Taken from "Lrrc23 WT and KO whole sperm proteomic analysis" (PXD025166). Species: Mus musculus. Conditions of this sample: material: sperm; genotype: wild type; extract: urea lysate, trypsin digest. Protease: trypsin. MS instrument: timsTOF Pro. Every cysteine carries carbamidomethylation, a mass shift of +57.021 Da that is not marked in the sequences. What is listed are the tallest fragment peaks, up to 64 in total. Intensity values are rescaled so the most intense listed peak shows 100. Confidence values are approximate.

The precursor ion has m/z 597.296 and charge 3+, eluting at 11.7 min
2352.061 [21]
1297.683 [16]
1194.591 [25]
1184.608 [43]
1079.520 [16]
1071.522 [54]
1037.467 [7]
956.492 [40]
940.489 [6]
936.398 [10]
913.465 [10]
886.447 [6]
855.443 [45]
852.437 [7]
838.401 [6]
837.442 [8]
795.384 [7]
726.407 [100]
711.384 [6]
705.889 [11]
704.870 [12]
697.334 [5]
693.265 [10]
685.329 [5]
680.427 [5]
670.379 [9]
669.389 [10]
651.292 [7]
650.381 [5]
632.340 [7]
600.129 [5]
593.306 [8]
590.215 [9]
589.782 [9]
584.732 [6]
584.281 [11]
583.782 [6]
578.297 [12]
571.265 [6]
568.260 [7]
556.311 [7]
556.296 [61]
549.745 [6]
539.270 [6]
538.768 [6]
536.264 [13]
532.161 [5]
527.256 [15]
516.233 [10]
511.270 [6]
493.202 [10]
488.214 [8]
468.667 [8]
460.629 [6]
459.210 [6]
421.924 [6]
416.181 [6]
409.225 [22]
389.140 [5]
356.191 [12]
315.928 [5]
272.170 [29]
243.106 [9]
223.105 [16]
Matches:
1. SYNQIIDTEGIFHPR 99%
Modifications: none; Intensity explained: 60%; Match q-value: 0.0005; Protein match: Leucine-rich repeat-containing protein 23 (Lrrc23, O35125); Residues: 139-153; Measured neutral mass: 1788.866 Da; Specificity: one end was not made by the enzyme
Fragment assignments: 272.170: y2, 409.225: y3, 556.296: y4, 669.389: y5, 726.407: y6, 855.443: y7, 956.492: y8, 1071.522: y9, 536.264: y9++, 1184.608: y10, 1297.683: y11, 493.202: b4, 539.270: y4-NH3, 837.442: y7-H2O, 527.256: y9-H2O++, 704.870: y12-NH3++, 223.105: a2, 243.106: int NQ, 356.191: int NQI, 459.210: int IDTE